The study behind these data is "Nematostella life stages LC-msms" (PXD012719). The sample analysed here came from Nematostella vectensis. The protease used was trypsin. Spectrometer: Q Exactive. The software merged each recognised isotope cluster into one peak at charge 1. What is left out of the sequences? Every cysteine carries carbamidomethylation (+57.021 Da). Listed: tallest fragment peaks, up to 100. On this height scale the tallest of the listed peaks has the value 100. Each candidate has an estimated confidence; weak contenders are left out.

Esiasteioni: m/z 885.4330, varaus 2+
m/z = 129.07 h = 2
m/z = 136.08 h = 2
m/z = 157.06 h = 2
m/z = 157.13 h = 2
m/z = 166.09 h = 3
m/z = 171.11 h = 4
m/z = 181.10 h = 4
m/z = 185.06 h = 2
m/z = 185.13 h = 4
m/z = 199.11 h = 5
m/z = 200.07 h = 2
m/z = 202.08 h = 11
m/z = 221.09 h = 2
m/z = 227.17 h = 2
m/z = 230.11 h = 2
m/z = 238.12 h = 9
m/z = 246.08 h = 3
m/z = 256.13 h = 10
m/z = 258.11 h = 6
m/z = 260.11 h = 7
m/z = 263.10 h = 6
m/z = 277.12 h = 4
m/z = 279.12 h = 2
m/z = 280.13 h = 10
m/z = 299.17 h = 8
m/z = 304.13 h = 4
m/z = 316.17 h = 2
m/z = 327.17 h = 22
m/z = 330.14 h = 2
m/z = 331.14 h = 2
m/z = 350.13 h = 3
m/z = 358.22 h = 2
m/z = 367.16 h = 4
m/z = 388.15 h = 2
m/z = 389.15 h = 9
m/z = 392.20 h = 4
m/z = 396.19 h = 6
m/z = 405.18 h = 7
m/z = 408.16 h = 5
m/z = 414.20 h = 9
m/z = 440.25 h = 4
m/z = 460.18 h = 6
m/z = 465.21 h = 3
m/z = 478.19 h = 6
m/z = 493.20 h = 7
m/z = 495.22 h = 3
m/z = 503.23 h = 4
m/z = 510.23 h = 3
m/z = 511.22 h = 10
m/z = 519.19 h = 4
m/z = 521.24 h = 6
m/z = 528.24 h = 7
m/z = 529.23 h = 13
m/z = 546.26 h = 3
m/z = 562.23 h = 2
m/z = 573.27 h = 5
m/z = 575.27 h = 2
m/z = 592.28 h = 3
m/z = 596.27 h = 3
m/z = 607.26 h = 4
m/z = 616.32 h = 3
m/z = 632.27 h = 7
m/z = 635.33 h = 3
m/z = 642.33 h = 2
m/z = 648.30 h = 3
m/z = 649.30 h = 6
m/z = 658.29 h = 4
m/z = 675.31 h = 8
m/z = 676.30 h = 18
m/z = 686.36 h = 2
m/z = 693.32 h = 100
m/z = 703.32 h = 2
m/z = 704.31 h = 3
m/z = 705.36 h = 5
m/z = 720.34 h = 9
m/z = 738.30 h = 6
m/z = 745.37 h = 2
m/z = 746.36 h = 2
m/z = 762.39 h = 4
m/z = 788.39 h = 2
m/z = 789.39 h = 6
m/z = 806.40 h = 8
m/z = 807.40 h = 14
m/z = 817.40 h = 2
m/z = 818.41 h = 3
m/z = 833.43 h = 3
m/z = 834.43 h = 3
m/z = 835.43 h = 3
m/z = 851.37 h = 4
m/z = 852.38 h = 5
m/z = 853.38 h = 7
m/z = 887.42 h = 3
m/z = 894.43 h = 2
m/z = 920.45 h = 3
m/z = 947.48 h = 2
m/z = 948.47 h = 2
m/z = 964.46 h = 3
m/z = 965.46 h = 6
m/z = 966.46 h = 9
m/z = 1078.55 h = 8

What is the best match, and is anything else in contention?
LAMQEFMLLPTGASNF
Match confidence: very high
Also possible: none

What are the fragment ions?
166.09 -> y1; 280.13 -> y2; 367.16 -> y3; 495.22 -> y5; 596.27 -> y6; 693.32 -> y7; 806.40 -> y8; 185.13 -> b2; 316.17 -> b3; 573.27 -> b5; 720.34 -> b6; 964.46 -> b8; 263.10 -> y2-NH3; 350.13 -> y3-NH3; 478.19 -> y5-NH3; 675.31 -> y7-H2O; 676.30 -> y7-NH3; 788.39 -> y8-H2O; 703.32 -> b6-NH3; 157.13 -> a2; 230.11 -> TGA internal; 238.12 -> PTG-H2O internal; 256.13 -> PTG internal; 327.17 -> PTGA internal; 330.14 -> GASN internal; 331.14 -> AMQ internal; 358.22 -> MLL internal; 389.15 -> MQE internal; 392.20 -> FML internal; 405.18 -> QEF internal; 408.16 -> EFM internal; 460.18 -> AMQE internal; 521.24 -> EFML internal; 528.24 -> PTGASN internal

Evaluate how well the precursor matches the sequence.
Compared with the calculated m/z (885.4337), the error amounts to -0.8 ppm.

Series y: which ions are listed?
y1, y2, y3, y5, y6, y7 and y8.